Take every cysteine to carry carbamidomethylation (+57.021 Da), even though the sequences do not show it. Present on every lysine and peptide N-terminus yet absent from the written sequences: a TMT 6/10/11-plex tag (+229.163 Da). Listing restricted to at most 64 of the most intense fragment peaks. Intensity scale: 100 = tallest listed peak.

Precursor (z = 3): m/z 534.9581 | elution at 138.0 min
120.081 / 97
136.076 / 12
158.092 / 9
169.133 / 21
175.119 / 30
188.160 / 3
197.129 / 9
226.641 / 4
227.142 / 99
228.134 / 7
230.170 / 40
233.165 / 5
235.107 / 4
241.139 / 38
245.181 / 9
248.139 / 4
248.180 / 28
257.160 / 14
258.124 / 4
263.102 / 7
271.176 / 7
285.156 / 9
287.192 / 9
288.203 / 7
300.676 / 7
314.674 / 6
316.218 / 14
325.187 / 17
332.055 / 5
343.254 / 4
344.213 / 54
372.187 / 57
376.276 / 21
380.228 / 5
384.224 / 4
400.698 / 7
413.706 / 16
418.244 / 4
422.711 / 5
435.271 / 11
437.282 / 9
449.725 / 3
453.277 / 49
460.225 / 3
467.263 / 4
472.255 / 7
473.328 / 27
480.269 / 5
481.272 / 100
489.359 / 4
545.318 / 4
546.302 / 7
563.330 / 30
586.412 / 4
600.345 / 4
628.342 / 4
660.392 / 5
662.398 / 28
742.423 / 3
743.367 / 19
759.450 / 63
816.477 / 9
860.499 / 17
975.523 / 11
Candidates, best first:
1. GGHFDTPVQFLR	99%
Mods: only the fixed ones
Precursor mass error: +0.5 ppm
Bond coverage: 11 of 11
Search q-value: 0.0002
Marked peaks:
175.119  y1+
288.203  y2+
435.271  y3+
563.330  y4+
662.398  y5+
759.450  y6+
380.228  y6++
860.499  y7+
975.523  y8+
287.192  b1+
344.213  b2+
481.272  b3+
241.139  b3++
628.342  b4+
314.674  b4++
743.367  b5+
372.187  b5++
422.711  b6++
158.092  y1-NH3+
271.176  y2-NH3+
418.244  y3-NH3+
545.318  y4-H2O+
546.302  y4-NH3+
742.423  y6-NH3+
413.706  b6-H2O++
316.218  a2+
453.277  a3+
600.345  a4+
169.133  internal PV-CO
197.129  internal PV
228.134  internal VQ
235.107  internal FD-CO
263.102  internal FD
325.187  internal PVQ
472.255  internal PVQF
120.081  imm. F
230.170  intact tag

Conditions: The sample was prepared from Homo sapiens. Sample conditions: material: lung tissue; clinical group: never-smoker lung adenocarcinoma without EGFR or ALK alteration; extract: tryptic peptides, high-pH reversed-phase fraction, global proteome; fraction: 24. The digestion used trypsin. Fragmentation: HCD; instrument: Q Exactive.